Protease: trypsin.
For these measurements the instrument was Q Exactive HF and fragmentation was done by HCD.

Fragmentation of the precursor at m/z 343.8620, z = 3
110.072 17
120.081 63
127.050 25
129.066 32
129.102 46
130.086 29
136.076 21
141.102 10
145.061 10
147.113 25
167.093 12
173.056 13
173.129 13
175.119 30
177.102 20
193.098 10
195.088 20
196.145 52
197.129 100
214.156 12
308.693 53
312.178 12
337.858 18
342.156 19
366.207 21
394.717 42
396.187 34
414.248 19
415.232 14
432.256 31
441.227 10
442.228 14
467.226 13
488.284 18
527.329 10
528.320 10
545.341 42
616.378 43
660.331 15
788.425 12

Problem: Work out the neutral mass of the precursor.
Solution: From (m/z − 1.00728) × 3 we get 1028.564 Da.

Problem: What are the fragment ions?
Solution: {"y1": 147.113, "y3": 432.256, "y4": 545.341, "y5": 616.378, "y5^2": 308.693, "y6^2": 366.207, "y7": 788.425, "y7^2": 394.717, "y1-H2O": 129.102, "y1-NH3": 130.086, "y3-H2O": 414.248, "y3-NH3": 415.232, "y4-H2O": 527.329, "y4-NH3": 528.320, "b4-H2O": 396.187, "b5-H2O": 467.226, "a2": 214.156, "parent-H2O^3": 337.858, "internal-GD-CO": 145.061, "internal-GD": 173.056}

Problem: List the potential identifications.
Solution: QIGDALREK
Conf.: near certain

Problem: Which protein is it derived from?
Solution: Alpha-aminoadipic semialdehyde dehydrogenase (ALDH7A1, A0A9L0R3Y5), residues 143 to 151.

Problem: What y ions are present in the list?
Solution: y1, y3, y4, y5, y6 and y7.

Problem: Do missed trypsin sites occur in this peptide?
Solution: Yes: after R7 (1 in all).

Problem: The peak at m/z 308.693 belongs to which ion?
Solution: Identity of m/z 308.693: y5^2 - the last 5 residues (ALREK), charge 2+.